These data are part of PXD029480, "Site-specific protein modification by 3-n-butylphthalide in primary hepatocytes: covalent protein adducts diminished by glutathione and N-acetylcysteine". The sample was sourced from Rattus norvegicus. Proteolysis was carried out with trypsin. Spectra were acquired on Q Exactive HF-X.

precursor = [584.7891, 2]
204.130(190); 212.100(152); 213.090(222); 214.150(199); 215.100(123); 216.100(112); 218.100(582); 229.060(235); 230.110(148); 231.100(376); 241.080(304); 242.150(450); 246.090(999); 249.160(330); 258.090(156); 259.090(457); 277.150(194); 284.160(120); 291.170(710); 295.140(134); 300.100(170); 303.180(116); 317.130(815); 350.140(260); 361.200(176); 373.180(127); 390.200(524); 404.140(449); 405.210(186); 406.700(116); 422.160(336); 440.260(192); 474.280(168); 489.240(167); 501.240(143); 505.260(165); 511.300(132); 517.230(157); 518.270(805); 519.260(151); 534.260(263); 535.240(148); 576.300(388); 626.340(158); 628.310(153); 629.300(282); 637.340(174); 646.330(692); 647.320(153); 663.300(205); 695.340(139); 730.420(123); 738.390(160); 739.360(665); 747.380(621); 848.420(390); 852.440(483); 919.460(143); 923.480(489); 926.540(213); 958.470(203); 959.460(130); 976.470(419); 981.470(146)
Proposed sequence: NMALYADVSGK
Estimated confidence: 0.99
Modifications: none; Molecular formula: C50H81N13O17S; Theoretical neutral mass: 1167.5594 Da; Precursor mass error: +3.6 ppm; Intensity explained: 32%; Backbone bonds with an ion: 6 of 10; Organism: Rattus norvegicus; Precursor neutral mass: 1167.564 Da; Termini: one end was not made by the enzyme; Stretches of unproven order: N1-M2, D7-V8, S9-K11
Peaks accounted for: 218.100 [a2+] | 229.060 [b2-NH3+] | 246.090 [b2+] | 291.170 [y3+] | 300.100 [b3-NH3+] | 317.130 [b3+] | 505.260 [y5+] | 519.260 [y10-NH3++] | 576.300 [y6+] | 739.360 [y7+] | 852.440 [y8+] | 923.480 [y9+]